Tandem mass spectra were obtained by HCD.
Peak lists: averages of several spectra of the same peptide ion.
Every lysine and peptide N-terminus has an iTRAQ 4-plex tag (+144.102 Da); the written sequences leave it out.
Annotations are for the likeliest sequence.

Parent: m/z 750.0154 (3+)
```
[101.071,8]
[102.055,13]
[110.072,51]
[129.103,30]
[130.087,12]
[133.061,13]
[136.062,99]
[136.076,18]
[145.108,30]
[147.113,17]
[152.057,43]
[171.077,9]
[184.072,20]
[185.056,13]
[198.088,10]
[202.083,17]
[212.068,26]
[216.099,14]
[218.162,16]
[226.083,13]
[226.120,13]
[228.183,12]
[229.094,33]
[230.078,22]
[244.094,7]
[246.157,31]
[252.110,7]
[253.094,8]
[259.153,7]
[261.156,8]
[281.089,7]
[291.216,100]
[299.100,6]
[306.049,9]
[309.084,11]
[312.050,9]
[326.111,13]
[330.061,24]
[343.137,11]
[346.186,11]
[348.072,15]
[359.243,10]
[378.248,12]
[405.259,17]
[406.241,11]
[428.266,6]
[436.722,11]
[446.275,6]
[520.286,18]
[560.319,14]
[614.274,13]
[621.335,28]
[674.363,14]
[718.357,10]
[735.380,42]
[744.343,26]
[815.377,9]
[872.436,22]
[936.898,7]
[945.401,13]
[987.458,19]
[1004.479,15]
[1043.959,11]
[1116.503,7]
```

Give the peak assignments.
291.216 = y_1 +K, 406.241 = y_2 +D, 520.286 = y_3 +N, 621.335 = y_4 +T, 735.380 = y_5 +N, 872.436 = y_6 +H, 436.722 = y_6^2+, 987.458 = y_7 +D, 1116.503 = y_8 +E, 945.401 = y_15^2+, 246.157 = b_1 +T, 359.243 = b_2 +I, 446.275 = b_3 +S, 560.319 = b_4 +N, 674.363 = b_5 +N, 1004.479 = b_8 +TND, 718.357 = y_5-NH3, 614.274 = y_9-NH3^2+, 936.898 = y_15-NH3^2+, 428.266 = b_3-H2O, 218.162 = a_1, 744.343 = prec-NH3^3+, 184.072 = SN-H2O internal, 198.088 = NT-H2O internal, 202.083 = SN internal, 216.099 = NT internal, 229.094 = NN internal, 230.078 = ND internal, 244.094 = DQ internal, 252.110 = HN internal, 253.094 = DH internal, 101.071 = immonium Q, 102.055 = immonium E, 110.072 = immonium H, 145.108 = whole tag

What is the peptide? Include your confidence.
TISNNTNDQEDHNTNDK - confident, 99%

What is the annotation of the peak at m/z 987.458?
You are looking at y_7 at m/z 987.458, which corresponds to the last 7 residues (DHNTNDK), charge 1+.

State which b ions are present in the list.
b1, b2, b3, b4, b5 and b8.

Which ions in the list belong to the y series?
y1, y2, y3, y4, y5, y6, y7, y8 and y15.